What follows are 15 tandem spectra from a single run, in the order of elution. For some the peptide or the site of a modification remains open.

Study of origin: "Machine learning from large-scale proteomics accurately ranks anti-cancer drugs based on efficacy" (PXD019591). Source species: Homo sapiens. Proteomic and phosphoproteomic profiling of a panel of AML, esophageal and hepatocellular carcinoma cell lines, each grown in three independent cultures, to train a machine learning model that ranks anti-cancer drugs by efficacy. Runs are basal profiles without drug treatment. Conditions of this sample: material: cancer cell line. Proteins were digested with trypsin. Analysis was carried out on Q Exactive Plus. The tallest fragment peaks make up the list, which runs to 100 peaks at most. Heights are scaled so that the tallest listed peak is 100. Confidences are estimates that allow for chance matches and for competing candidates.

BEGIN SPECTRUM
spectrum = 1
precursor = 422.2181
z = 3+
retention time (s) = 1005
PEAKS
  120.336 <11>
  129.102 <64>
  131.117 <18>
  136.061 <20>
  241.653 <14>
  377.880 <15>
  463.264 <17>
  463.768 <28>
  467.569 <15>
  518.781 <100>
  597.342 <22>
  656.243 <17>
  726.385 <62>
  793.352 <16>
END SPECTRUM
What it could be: {"KKTGGSGS(ph)PPLR": 0.55, "KKTGGS(ph)GSPPLR": 0.25, "KKT(ph)GGSGSPPLR": 0.15}
The site of the modification is ambiguous.
Fragment annotation under the best match:
129.102 b2²⁺
793.352 y7
241.653 y4²⁺

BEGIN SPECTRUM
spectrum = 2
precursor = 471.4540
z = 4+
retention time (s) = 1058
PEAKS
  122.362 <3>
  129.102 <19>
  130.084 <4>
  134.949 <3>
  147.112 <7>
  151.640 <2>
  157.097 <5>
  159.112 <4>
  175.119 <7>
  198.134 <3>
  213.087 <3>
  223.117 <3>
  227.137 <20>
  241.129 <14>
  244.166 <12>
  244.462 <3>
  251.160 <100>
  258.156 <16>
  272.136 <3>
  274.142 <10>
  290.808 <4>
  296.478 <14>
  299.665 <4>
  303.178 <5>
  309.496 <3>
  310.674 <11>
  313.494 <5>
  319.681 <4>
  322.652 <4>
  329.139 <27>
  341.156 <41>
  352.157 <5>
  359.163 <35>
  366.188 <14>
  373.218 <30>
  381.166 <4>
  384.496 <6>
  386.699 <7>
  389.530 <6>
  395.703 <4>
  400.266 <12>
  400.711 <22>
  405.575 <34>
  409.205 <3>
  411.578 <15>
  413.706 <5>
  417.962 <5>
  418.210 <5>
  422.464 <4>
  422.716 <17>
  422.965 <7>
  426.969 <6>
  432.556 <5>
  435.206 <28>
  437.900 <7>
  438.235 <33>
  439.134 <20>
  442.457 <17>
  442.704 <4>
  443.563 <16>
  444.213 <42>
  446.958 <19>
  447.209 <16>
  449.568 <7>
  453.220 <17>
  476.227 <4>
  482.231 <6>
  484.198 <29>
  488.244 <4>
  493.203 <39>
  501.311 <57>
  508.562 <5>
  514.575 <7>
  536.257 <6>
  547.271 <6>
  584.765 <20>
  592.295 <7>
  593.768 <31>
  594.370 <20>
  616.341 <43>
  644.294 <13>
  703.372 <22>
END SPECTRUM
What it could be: {"DRS(ph)PHRSS(ph)PSDTRPK": 0.75, "DRS(ph)PHRS(ph)SPSDTRPK": 0.20}
The site of the modification is ambiguous.
Fragment annotation under the best match:
251.160 y4²⁺
501.311 y4
616.341 y5
341.156 b3-H3PO4
493.203 b8-H3PO4²⁺
703.372 y6
227.137 y2-NH3
439.134 b3
446.958 p-H3PO4⁴⁺
129.102 y1-H2O
447.209 p-H3PO4⁴⁺ isotope
366.188 b6-H3PO4²⁺
400.266 y3
244.166 y2
147.112 y1
482.231 y12³⁺
352.157 y9³⁺
299.665 y5-H2O²⁺
130.084 y1-NH3
272.136 b2

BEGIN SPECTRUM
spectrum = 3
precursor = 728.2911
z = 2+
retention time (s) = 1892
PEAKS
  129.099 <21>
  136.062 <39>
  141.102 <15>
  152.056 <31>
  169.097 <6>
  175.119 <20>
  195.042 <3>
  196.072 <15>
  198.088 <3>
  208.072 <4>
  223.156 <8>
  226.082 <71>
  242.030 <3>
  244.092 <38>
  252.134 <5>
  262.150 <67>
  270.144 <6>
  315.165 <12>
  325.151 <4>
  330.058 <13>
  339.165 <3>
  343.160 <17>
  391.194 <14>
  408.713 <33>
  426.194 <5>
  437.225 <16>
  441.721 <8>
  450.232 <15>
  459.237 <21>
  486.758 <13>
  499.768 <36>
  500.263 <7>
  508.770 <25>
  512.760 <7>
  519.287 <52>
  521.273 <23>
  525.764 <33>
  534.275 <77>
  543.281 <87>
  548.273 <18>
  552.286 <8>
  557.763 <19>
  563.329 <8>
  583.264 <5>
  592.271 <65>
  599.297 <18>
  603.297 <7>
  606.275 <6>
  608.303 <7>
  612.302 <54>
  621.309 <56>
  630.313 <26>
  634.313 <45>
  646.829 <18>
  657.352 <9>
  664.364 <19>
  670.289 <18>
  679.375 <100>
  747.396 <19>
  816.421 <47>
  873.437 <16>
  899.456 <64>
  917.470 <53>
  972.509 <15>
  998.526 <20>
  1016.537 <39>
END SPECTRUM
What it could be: {"SSS(ph)VTS(ph)IDKESR": 0.80, "S(ph)SSVTS(ph)IDKESR": 0.10, "SS(ph)SVTS(ph)IDKESR": 0.10}
The site of the modification is ambiguous.
Fragment annotation under the best match:
262.150 y2
592.271 y10-H3PO4²⁺
917.470 y8-H3PO4
519.287 y4
816.421 y7-H3PO4
634.313 y5
1016.537 y9-H3PO4
244.092 b3-H3PO4
408.713 y7-H3PO4²⁺
508.770 y9-H3PO4²⁺
459.237 y8-H3PO4²⁺
175.119 y1
557.763 y9²⁺
747.396 y6
343.160 b4-H3PO4
391.194 y3

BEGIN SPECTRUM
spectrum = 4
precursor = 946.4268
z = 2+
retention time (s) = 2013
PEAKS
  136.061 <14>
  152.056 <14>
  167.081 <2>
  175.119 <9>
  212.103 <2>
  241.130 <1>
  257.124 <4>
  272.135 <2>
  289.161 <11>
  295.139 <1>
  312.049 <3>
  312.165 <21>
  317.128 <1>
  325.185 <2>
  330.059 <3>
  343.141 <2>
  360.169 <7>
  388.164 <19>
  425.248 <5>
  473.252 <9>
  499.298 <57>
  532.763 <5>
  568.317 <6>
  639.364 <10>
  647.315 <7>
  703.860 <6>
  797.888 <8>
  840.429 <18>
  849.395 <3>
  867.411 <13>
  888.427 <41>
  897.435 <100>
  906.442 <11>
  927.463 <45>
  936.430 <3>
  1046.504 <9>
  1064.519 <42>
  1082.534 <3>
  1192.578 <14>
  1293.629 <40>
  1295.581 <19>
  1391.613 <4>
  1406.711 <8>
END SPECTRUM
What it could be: {"AGAGMITQHSSNAS(ph)PINR": 0.98}
Precursor mass error: -0.9 ppm | Intensity explained: 75% | Cleavages seen: 7 of 17
Fragment annotation:
897.435 p-H3PO4²⁺
499.298 y4
927.463 y9-H3PO4
1064.519 y10-H3PO4
1293.629 y12-H3PO4
388.164 b5
1295.581 b14-H3PO4
840.429 y8-H3PO4
1192.578 y11-H3PO4
867.411 b9
289.161 y2
175.119 y1
1406.711 y13-H3PO4
797.888 y15-H3PO4²⁺
647.315 y12-H3PO4²⁺
360.169 a5
703.860 y13-H3PO4²⁺
568.317 y5-H3PO4
532.763 y10-H3PO4²⁺
257.124 b4
1391.613 y12
936.430 b10-H2O
849.395 b9-H2O
272.135 y2-NH3
325.185 int(PIN)
317.128 int(GAGM)

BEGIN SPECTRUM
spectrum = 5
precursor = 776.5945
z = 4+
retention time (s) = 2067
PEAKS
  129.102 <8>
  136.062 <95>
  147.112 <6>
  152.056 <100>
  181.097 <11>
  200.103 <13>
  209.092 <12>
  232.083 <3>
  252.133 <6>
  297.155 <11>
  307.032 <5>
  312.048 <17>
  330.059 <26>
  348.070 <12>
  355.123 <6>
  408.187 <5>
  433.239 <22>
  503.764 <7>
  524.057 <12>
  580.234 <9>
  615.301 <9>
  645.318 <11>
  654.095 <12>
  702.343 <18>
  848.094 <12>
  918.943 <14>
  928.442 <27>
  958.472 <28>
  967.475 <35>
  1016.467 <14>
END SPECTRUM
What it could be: {"EPAQGDLGC(cam)GSPPHRPPAPSS(ph)PEGPDTGQK": 0.45, "EPAQGDLGC(cam)GSPPHRPPAPS(ph)SPEGPDTGQK": 0.15, "another sequence or form": 0.40}
The site of the modification is ambiguous.
Fragment annotation under the best match:
967.475 y19-H3PO4²⁺
928.442 y9
433.239 y4
702.343 y7
1016.467 y19²⁺
918.943 y18-H3PO4²⁺
209.092 b2-H2O
297.155 int(PAQ)
645.318 y6
580.234 b6-H2O
129.102 y1-H2O
147.112 y1
408.187 b4-H2O

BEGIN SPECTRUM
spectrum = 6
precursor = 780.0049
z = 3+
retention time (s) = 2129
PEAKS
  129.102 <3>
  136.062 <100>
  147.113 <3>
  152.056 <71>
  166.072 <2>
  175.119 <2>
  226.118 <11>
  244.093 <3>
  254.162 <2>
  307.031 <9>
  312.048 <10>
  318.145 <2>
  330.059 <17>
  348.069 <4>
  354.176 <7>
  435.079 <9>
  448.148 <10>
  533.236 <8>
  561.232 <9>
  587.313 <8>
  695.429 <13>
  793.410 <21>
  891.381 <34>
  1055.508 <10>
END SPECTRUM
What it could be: {"NEM(ox)GIPQQTTS(ph)PENAGPQNTK": 0.70, "NEM(ox)GIPQQTT(ph)SPENAGPQNTK": 0.10, "NEM(ox)GIPQQT(ph)TSPENAGPQNTK": 0.05}
The site of the modification is ambiguous.
Fragment annotation under the best match:
1055.508 y10
448.148 b4
561.232 b5
533.236 a5
587.313 y5
244.093 b2
147.113 y1
129.102 y1-H2O

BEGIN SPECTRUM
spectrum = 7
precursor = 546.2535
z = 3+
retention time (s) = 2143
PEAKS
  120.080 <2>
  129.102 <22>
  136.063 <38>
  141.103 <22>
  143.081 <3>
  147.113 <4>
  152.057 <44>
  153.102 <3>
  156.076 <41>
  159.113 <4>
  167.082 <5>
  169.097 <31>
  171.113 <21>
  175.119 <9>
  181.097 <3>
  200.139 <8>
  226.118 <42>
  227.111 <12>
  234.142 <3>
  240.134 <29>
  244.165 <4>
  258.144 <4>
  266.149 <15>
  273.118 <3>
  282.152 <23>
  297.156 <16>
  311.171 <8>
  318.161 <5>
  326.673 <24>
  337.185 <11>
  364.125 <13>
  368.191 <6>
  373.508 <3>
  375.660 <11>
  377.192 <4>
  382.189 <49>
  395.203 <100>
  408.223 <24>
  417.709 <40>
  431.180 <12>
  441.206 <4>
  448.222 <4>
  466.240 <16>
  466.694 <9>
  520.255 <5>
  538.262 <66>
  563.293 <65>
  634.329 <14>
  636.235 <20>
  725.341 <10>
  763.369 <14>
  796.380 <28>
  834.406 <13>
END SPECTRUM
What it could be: {"APAGPSLEETSVSS(ph)PK": 0.40, "APAGPS(ph)LEETSVSSPK": 0.15, "APAGPSLEETSVS(ph)SPK": 0.15, "APAGPSLEET(ph)SVSSPK": 0.10, "another sequence or form": 0.20}
The site of the modification is ambiguous.
Fragment annotation under the best match:
169.097 b2
240.134 b3
141.103 a2
129.102 y1-H2O
297.156 b4
834.406 b9-H2O
244.165 y2
147.113 y1

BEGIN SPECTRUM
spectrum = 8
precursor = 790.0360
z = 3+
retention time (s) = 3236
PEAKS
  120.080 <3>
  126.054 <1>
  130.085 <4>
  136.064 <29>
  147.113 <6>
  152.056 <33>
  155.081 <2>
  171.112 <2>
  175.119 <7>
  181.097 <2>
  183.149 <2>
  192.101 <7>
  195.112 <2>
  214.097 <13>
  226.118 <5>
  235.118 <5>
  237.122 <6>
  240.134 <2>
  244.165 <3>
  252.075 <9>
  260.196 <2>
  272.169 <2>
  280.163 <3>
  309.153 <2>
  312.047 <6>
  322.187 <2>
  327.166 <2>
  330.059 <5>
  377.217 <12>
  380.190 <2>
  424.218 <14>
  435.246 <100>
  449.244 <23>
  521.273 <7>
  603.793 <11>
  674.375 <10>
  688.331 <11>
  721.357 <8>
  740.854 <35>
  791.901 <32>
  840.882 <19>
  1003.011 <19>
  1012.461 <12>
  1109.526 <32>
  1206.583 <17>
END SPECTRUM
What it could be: {"YTPPTQPPIS(ph)PPYQEAC(cam)TLK": 0.90}
Precursor mass error: +0.2 ppm | Intensity explained: 35% | Cleavages seen: 8 of 19 | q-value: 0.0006
Fragment annotation:
1109.526 y9
791.901 y14-H3PO4²⁺
840.882 y14²⁺
1206.583 y10
424.218 int(PPTQ)
1012.461 y8
603.793 y10²⁺
688.331 b6
721.357 y6
521.273 y4
237.122 a2
147.113 y1
130.085 y1-NH3
260.196 y2
309.153 int(PTQ-H2O)
327.166 int(PTQ)

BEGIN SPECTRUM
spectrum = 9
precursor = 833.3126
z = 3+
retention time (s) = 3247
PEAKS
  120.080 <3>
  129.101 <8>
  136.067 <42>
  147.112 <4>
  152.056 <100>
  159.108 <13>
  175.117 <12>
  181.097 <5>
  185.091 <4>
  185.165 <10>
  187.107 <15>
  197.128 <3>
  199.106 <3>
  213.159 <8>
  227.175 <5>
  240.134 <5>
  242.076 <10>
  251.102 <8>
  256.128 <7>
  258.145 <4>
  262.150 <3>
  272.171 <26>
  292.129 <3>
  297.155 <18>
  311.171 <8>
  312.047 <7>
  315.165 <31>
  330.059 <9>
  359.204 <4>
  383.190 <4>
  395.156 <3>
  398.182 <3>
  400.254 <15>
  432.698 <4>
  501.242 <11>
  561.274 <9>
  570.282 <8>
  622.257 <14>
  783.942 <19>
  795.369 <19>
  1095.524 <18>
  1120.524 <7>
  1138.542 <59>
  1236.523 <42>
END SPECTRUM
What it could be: {"GSDYSWSYQT(ph)PPSS(ph)PSTTM(ox)SR": 0.40, "GSDYS(ph)WSYQTPPSS(ph)PSTTM(ox)SR": 0.15, "GS(ph)DYSWSYQTPPSS(ph)PSTTM(ox)SR": 0.15, "GSDYSWS(ph)YQTPPSS(ph)PSTTM(ox)SR": 0.10, "another sequence or form": 0.20}
The site of the modification is ambiguous.
Fragment annotation under the best match:
795.369 y7
622.257 y11²⁺
175.117 y1
242.076 b3-H2O
432.698 y8-H3PO4²⁺
398.182 y7²⁺
262.150 y2

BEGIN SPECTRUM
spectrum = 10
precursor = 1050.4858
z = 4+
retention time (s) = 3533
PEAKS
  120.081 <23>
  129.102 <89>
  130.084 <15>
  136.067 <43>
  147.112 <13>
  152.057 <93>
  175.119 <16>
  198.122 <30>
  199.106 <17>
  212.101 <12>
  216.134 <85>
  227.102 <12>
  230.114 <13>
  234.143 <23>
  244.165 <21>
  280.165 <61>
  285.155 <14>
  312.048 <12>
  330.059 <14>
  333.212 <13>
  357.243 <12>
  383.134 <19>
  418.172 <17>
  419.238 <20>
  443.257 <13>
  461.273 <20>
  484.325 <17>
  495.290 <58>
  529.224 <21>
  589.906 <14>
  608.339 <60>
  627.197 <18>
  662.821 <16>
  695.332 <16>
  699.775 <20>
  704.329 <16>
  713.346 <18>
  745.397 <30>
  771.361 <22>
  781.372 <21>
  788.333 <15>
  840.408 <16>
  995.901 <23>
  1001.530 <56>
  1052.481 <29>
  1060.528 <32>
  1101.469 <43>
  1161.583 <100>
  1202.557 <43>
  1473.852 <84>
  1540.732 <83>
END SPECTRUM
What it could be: {"SKS(ph)PLPPEEEAKDEEEDQTLVNLDTYTSDLHFQVSK": 0.80, "S(ph)KSPLPPEEEAKDEEEDQTLVNLDTYTSDLHFQVSK": 0.10}
The site of the modification is ambiguous.
Fragment annotation under the best match:
1161.583 y10
129.102 y1-H2O
216.134 b2
1540.732 y13
608.339 y5
495.290 b5-H3PO4
1101.469 b19-H2O²⁺
1060.528 y9
198.122 b2-H2O
745.397 y6
234.143 y2
120.081 Imm-F
995.901 b17²⁺
461.273 y4
383.134 b3
713.346 y12²⁺
199.106 b2-NH3
662.821 y11²⁺
130.084 y1-NH3
285.155 b3-H3PO4
147.112 y1
230.114 int(QT)
443.257 y4-H2O
333.212 y3
212.101 int(QT-H2O)
227.102 int(PE)

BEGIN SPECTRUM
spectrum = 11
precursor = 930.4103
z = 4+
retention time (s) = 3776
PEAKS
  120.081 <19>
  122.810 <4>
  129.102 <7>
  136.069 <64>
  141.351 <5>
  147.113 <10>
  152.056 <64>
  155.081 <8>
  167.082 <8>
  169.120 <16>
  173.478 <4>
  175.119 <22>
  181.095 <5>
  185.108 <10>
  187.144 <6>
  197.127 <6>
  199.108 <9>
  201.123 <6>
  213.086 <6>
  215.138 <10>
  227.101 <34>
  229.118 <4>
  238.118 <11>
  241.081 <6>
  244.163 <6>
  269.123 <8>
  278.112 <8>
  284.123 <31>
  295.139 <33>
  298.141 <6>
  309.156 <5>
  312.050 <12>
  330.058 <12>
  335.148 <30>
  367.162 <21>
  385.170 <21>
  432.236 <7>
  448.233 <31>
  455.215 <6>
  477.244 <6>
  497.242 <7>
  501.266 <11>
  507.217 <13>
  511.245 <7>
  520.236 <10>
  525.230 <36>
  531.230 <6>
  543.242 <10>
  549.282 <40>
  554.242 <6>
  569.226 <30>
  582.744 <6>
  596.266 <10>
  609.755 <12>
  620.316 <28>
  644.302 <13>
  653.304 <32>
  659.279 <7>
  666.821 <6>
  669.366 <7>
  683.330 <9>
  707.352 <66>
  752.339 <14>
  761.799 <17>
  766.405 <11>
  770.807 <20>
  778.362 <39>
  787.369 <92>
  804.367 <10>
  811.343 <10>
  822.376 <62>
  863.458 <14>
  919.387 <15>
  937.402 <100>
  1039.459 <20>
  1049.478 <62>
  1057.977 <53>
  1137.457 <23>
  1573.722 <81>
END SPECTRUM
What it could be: {"LAS(ph)PSGSTSS(ph)GLEVVAPEGTSAPGGGPGTLDDSATIC(cam)R": 0.10, "LAS(ph)PSGSTSSGLEVVAPEGT(ph)SAPGGGPGTLDDSATIC(cam)R": 0.10, "LAS(ph)PSGSTS(ph)SGLEVVAPEGTSAPGGGPGTLDDSATIC(cam)R": 0.10, "LAS(ph)PSGSTSSGLEVVAPEGTS(ph)APGGGPGTLDDSATIC(cam)R": 0.05, "another sequence or form": 0.65}
The site of the modification is ambiguous.
Fragment annotation under the best match:
937.402 y8
787.369 y16²⁺
1573.722 y16
707.352 y6
1049.478 y22-H2O²⁺
822.376 y7
549.282 y4
778.362 y16-H2O²⁺
227.101 int(PE)
653.304 y12²⁺
284.123 int(PEG)
448.233 y3
335.148 y2
620.316 y5
175.119 y1
385.170 int(PEGT)
919.387 y8-H2O
644.302 y12-H2O²⁺
596.266 y11-NH3²⁺
215.138 int(TL)
543.242 int(PEGTSA)
804.367 y7-H2O
199.108 int(PE-CO)
683.330 b8-H3PO4
269.123 int(PGGG)
155.081 int(PG)
201.123 int(EV-CO)
197.127 int(TL-H2O)
187.144 int(TL-CO)
298.141 int(APE)
229.118 int(EV)

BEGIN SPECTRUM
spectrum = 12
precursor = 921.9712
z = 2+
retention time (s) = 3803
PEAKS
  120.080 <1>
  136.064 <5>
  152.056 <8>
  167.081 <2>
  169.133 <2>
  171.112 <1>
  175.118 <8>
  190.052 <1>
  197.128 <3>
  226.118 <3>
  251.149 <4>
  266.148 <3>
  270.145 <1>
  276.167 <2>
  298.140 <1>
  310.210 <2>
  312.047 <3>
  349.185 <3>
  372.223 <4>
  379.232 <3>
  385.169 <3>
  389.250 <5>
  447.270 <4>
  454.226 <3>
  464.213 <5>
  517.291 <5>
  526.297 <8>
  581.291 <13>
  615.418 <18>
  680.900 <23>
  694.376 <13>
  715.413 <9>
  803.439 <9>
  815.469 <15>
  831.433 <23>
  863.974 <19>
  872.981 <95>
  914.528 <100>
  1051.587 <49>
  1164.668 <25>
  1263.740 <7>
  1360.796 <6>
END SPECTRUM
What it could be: {"DSLS(ph)PVLHPSDLILTR": 0.98}
Precursor mass error: -0.5 ppm | Intensity explained: 86% | Cleavages seen: 9 of 15
Fragment annotation:
914.528 y8
872.981 p-H3PO4²⁺
1051.587 y9
1164.668 y10
831.433 b8-H3PO4
680.900 y12²⁺
615.418 y5
815.469 y15-H3PO4²⁺
581.291 b6-H3PO4
694.376 b7-H3PO4
715.413 y13-H3PO4²⁺
526.297 y9²⁺
175.118 y1
1263.740 y11
1360.796 y12
389.250 y3
517.291 y9-H2O²⁺
372.223 y3-NH3
251.149 int(LH)
447.270 int(PVLH)
197.128 int(PV)
385.169 b4-H3PO4
169.133 int(PV-CO)
310.210 int(PVL)
276.167 y2
298.140 b3-H2O

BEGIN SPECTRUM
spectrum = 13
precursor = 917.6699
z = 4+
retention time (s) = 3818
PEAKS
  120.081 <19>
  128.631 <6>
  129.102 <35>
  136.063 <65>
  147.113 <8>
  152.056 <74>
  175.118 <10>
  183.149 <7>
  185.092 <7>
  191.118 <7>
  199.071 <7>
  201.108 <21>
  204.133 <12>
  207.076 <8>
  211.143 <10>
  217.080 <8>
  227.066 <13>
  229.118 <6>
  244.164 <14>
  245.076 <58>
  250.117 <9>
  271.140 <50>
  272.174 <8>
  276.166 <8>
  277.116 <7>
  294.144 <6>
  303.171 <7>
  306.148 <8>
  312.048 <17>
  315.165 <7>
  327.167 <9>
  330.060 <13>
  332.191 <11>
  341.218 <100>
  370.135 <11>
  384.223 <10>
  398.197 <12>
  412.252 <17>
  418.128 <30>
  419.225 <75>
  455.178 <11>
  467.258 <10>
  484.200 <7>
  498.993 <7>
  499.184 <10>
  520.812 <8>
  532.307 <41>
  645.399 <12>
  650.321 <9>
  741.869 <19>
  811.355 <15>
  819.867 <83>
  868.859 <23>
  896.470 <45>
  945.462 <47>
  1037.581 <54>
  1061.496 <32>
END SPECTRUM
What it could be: {"KFQDLS(ph)EGSSISQLSFAEDISADEDDQILSQGK": 0.30, "KFQDLSEGS(ph)SISQLSFAEDISADEDDQILSQGK": 0.20, "KFQDLSEGSS(ph)ISQLSFAEDISADEDDQILSQGK": 0.15, "KFQDLSEGSSIS(ph)QLSFAEDISADEDDQILSQGK": 0.10, "another sequence or form": 0.25}
The site of the modification is ambiguous.
Fragment annotation under the best match:
419.225 y4
532.307 y5
129.102 y1-H2O
1061.496 b10-H3PO4
201.108 y4-H2O²⁺
120.081 Imm-F
645.399 y6
204.133 y2
332.191 y3
276.166 b2
147.113 y1
484.200 b8-H2O²⁺
315.165 y3-NH3

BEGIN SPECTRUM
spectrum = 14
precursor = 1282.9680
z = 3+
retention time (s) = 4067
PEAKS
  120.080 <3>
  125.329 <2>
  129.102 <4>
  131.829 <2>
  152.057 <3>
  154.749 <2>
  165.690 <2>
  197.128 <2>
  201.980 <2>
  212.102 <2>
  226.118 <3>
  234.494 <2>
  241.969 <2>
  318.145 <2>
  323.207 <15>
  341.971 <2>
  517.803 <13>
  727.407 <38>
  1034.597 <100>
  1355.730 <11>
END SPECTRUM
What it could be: {"FTSSQTQSPTPPKPPS(ph)PSFELGLSSFPPLPGAAGNLK": 0.15, "FTSSQTQS(ph)PTPPKPPSPSFELGLSSFPPLPGAAGNLK": 0.15, "FTSSQTQSPT(ph)PPKPPSPSFELGLSSFPPLPGAAGNLK": 0.10, "FTS(ph)SQTQSPTPPKPPSPSFELGLSSFPPLPGAAGNLK": 0.05, "another sequence or form": 0.55}
The site of the modification is ambiguous.
Fragment annotation under the best match:
1034.597 y11
727.407 y8
323.207 int(PPK)
517.803 y11²⁺
1355.730 y14
129.102 y1-H2O
120.080 Imm-F
226.118 int(PGA)
318.145 b3-H2O

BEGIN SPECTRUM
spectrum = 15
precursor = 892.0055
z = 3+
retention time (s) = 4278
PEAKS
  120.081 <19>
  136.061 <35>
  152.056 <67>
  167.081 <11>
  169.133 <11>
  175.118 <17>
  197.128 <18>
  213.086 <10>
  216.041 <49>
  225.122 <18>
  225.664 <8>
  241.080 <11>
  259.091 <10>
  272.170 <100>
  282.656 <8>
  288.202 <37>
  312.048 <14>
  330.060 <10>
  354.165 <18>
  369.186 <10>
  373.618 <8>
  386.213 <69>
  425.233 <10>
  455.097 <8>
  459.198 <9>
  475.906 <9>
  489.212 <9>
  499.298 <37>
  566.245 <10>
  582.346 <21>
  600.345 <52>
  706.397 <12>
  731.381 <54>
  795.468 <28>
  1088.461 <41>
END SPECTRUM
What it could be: {"(pyro)-QLEETNNDYET(ph)ADGGY(ph)MTLNPR": 0.45, "(pyro)-QLEET(ph)NNDYETADGGY(ph)MTLNPR": 0.25, "(pyro)-QLEETNNDY(ph)ETADGGY(ph)MTLNPR": 0.15}
The site of the modification is ambiguous.
Fragment annotation under the best match:
272.170 y2
386.213 y3
731.381 y6
600.345 y5
216.041 Imm-Y(ph)
1088.461 y9
499.298 y4
197.128 a2
225.122 b2
354.165 b3
175.118 y1
241.080 int(EE-H2O)
369.186 y3-NH3
259.091 int(EE)
566.245 b5-H2O